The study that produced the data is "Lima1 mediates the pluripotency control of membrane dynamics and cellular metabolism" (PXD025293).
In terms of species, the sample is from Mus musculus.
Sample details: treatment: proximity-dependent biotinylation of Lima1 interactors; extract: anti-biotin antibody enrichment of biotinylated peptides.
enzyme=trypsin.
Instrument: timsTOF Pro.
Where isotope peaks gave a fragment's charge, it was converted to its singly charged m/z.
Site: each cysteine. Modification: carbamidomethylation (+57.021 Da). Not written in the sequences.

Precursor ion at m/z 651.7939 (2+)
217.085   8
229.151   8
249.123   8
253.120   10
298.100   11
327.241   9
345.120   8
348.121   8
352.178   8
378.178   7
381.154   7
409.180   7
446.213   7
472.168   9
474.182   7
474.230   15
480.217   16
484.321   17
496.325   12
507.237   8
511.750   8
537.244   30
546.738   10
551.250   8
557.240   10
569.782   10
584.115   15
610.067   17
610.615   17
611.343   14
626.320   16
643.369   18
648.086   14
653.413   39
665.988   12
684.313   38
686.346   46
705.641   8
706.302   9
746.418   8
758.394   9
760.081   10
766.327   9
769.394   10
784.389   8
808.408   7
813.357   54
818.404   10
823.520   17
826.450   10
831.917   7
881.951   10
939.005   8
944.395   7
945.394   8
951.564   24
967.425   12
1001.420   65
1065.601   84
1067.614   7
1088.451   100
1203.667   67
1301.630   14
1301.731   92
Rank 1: TLSGMESYCVR
Probability correct: 99%
Elemental formula: C53H87N15O19S2; Calculated monoisotopic mass: 1301.5744 Da; Explained intensity: 24%; Bond coverage: 6 of 10; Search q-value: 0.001; Protein's organism: Mus musculus; Order taken from the database: T1-L2, Y8-R11
What each peak is:
ion	m/z
y5	684.313
y6	813.357
y7	944.395
y8	1001.420
y9	1088.451
b7	706.302
internal MES	348.121
y7 iso1	945.394